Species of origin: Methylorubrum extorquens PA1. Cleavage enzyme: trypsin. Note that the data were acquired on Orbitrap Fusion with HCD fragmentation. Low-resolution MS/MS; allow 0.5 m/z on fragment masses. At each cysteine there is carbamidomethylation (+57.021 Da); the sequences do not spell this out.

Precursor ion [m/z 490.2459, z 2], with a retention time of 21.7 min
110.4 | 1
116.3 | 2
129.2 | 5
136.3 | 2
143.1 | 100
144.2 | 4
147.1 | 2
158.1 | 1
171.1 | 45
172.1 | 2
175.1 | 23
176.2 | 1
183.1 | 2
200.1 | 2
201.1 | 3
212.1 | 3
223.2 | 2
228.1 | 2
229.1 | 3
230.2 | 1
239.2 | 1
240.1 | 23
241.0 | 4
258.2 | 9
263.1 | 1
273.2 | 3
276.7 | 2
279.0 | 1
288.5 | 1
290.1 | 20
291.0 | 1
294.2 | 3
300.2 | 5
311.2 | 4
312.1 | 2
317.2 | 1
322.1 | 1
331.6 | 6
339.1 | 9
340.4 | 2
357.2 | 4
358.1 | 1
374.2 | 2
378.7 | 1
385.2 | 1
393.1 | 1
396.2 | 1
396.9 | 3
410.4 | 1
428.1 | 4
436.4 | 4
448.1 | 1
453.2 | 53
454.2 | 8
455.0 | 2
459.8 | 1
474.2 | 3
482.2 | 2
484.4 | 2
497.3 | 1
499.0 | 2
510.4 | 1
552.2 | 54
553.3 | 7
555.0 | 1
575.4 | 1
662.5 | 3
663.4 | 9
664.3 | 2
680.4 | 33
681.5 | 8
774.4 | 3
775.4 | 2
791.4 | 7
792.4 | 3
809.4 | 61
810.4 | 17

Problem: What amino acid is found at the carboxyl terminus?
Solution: Arginine (R)

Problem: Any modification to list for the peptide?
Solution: No, none to report.

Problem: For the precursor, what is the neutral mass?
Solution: It is 978.477 Da, since (m/z − 1.00728) × 2 gives that value.

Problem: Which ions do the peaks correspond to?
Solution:
mz,ion
143.1,a2
171.1,b2
175.1,y1
273.2,y2-NH3
276.7,y4²⁺
290.1,y2
300.2,b3
428.1,b4
453.2,y3
454.2,y3 isotope
552.2,y4
553.3,y4 isotope
663.4,y5-NH3
664.3,y5-NH3 isotope
680.4,y5
681.5,y5 isotope
791.4,y6-H2O
809.4,y6
810.4,y6 isotope

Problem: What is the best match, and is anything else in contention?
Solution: AVEQVYDR (99%)

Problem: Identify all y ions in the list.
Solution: y1, y2, y3, y4, y5 and y6.

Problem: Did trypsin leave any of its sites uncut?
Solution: No missed sites.

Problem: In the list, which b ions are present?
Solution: b2, b3 and b4.